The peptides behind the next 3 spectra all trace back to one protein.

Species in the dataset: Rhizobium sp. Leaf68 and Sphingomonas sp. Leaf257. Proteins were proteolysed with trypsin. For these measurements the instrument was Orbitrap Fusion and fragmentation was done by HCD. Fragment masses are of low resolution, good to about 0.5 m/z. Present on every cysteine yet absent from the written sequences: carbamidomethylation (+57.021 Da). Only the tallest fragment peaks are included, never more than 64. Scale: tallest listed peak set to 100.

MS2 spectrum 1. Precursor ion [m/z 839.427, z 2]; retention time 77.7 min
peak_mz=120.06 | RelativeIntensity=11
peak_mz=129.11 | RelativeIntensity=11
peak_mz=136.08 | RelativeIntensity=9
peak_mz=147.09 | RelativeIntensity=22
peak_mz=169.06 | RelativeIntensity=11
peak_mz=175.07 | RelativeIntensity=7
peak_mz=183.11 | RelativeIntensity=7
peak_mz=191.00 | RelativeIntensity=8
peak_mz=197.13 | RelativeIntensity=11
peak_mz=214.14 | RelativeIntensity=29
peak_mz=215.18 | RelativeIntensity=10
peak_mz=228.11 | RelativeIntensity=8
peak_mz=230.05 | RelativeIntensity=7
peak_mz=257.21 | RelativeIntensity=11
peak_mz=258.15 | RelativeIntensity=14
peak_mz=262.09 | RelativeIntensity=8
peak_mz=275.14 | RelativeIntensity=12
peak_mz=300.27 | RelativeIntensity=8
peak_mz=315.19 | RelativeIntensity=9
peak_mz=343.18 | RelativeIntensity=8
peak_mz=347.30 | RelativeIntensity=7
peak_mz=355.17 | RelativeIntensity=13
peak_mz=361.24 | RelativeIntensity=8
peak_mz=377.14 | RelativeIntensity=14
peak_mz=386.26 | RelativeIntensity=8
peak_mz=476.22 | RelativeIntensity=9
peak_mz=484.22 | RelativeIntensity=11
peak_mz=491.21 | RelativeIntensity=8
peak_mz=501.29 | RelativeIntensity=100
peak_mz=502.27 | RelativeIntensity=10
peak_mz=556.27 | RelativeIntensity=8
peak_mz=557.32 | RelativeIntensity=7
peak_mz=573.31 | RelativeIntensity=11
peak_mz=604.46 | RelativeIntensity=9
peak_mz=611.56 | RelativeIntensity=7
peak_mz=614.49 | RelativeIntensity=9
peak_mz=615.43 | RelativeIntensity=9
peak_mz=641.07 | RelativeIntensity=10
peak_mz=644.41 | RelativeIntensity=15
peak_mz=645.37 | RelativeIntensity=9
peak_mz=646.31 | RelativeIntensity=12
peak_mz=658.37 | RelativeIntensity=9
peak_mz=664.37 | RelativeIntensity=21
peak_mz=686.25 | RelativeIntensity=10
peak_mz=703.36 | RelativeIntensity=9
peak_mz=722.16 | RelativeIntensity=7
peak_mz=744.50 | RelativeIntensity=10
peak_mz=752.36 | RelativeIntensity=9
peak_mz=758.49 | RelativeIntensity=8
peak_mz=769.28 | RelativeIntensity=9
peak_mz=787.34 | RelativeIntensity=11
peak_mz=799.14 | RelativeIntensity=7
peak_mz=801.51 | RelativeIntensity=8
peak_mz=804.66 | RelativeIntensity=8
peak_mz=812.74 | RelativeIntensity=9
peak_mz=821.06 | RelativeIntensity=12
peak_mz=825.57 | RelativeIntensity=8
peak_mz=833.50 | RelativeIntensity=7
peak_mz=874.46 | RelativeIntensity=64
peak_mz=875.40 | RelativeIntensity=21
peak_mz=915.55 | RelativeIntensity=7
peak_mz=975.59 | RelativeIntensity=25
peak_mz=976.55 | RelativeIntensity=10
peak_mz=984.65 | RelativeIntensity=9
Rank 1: VNFDNLTPLYPEQK - near certain
Identified fragments: 501.29 = y4, 874.46 = y7, 214.14 = b2, 975.59 = y8, 147.09 = y1, 664.37 = y5, 875.40 = y7 isotope, 258.15 = y2-NH3, 646.31 = y5-H2O, 275.14 = y2, 573.31 = b5-NH3, 787.34 = b7-NH3, 120.06 = Imm-F, 484.22 = y4-NH3, 257.21 = y2-H2O, 197.13 = b2-NH3, 129.11 = y1-H2O, 976.55 = y8 isotope, 502.27 = y4 isotope, 686.25 = b6-NH3, 476.22 = b4, 136.08 = Imm-Y, 703.36 = b6, 386.26 = y3-H2O, 361.24 = b3, 343.18 = b3-H2O

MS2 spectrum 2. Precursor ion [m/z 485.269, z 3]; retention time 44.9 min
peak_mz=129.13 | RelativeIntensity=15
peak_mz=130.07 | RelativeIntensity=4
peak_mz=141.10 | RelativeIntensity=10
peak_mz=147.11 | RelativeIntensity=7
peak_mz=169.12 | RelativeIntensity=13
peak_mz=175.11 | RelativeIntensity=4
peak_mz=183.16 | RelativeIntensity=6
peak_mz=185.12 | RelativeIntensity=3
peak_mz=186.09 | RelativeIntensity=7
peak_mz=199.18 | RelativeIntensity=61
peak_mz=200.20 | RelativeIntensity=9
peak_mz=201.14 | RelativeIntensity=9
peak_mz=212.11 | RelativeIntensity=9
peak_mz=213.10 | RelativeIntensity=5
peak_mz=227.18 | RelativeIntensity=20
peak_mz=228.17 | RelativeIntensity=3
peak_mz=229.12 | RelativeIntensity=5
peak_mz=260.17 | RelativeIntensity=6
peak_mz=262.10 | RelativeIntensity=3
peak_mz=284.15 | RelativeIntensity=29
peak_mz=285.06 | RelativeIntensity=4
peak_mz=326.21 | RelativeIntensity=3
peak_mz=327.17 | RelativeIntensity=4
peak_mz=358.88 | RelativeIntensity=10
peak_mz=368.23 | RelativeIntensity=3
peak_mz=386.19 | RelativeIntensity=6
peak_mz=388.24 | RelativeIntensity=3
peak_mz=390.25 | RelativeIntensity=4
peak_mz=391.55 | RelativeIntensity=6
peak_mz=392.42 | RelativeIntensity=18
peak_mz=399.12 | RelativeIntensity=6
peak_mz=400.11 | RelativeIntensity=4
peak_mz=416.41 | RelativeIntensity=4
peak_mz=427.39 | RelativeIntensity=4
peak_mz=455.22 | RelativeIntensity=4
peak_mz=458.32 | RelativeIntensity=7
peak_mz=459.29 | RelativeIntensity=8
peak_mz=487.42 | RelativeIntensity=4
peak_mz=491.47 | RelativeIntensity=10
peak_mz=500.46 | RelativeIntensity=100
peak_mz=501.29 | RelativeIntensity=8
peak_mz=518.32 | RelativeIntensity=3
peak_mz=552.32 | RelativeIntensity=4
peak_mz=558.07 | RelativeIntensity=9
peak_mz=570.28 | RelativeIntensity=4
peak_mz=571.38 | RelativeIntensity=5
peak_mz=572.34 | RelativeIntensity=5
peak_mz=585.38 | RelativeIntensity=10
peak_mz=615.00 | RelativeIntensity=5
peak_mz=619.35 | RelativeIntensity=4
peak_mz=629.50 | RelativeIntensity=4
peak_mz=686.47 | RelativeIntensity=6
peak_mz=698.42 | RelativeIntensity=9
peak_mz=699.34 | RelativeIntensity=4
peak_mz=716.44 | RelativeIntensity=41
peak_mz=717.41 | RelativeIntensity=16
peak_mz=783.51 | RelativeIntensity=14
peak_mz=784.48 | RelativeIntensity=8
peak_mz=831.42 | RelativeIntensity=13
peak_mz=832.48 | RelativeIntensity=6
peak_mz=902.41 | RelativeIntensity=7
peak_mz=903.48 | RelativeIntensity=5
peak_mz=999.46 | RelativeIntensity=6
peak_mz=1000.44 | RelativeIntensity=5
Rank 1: LILDPADPTQKDK - near certain
Identified fragments: 500.46 = y9 2+, 199.18 = a2, 716.44 = y6, 227.18 = b2, 717.41 = y6 isotope, 129.13 = y1-H2O, 831.42 = y7, 358.88 = y6 2+, 491.47 = y9-H2O 2+, 698.42 = y6-H2O, 558.07 = y10 2+, 902.41 = y8, 147.11 = y1, 999.46 = y9, 832.48 = y7 isotope, 903.48 = y8 isotope, 1000.44 = y9 isotope, 390.25 = y3, 455.22 = b4, 552.32 = b5, 619.35 = y5, 416.41 = y7 2+, 262.10 = y2, 518.32 = y4

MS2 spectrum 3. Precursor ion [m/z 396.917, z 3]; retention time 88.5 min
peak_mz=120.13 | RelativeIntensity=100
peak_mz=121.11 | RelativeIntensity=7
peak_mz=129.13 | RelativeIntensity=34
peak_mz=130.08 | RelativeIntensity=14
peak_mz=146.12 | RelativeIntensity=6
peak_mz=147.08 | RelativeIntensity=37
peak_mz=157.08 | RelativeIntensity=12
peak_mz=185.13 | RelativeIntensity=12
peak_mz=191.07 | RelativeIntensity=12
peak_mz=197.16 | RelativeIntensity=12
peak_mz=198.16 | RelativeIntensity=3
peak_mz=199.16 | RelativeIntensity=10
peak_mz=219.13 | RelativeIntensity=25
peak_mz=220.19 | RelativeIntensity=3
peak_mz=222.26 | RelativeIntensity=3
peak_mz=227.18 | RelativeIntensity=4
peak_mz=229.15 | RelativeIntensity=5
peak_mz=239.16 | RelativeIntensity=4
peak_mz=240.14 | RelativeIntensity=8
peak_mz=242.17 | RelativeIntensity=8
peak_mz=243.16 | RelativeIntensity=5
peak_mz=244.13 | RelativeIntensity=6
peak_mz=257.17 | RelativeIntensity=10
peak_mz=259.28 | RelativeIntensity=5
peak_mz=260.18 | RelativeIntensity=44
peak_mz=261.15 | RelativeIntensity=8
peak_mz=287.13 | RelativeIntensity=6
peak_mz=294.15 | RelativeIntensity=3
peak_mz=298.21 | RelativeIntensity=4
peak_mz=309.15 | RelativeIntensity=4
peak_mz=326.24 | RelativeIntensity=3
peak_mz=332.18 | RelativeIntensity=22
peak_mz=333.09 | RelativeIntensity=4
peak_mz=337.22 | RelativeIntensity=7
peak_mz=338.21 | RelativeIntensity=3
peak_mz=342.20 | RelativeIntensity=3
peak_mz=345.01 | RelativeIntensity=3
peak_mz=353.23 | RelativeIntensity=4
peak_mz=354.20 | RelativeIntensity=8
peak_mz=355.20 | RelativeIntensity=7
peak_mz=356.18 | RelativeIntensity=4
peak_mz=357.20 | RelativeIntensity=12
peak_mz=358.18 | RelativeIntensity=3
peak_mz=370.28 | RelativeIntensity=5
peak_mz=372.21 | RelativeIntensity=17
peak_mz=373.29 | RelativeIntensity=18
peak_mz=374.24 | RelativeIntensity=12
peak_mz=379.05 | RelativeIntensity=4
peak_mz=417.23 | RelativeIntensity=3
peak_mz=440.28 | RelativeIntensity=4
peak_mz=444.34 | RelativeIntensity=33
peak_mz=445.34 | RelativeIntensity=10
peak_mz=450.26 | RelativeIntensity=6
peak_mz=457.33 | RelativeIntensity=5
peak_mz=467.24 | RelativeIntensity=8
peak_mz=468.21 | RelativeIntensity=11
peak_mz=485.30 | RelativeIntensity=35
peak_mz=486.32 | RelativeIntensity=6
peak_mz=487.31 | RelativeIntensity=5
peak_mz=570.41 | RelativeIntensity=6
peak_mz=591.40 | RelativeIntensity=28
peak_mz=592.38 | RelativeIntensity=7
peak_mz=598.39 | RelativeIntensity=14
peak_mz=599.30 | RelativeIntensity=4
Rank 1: KQDLLFAILK - near certain
Identified fragments: 120.13 = Imm-F, 260.18 = y2, 147.08 = y1, 485.30 = b4, 129.13 = y1-H2O or b2 2+, 444.34 = y4, 591.40 = y5, 373.29 = y3, 372.21 = b3, 598.39 = b5, 468.21 = b4-NH3, 445.34 = y4 isotope, 257.17 = b2, 354.20 = b3-H2O, 242.17 = y2-H2O, 467.24 = b4-H2O or y8 2+, 240.14 = b2-NH3, 592.38 = y5 isotope, 486.32 = b4 isotope, 229.15 = a2, 599.30 = b5 isotope, 239.16 = b2-H2O

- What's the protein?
  Transcription termination factor Rho (rho, A0A147IUQ9, Sphingomonas sanguinis).

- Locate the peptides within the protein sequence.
  KQDLLFAILK (31-40), VNFDNLTPLYPEQK (131-144), LILDPADPTQKDK (145-157).

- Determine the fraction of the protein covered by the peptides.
  Residues covered: 37; residues in the protein: 418; coverage: 9%.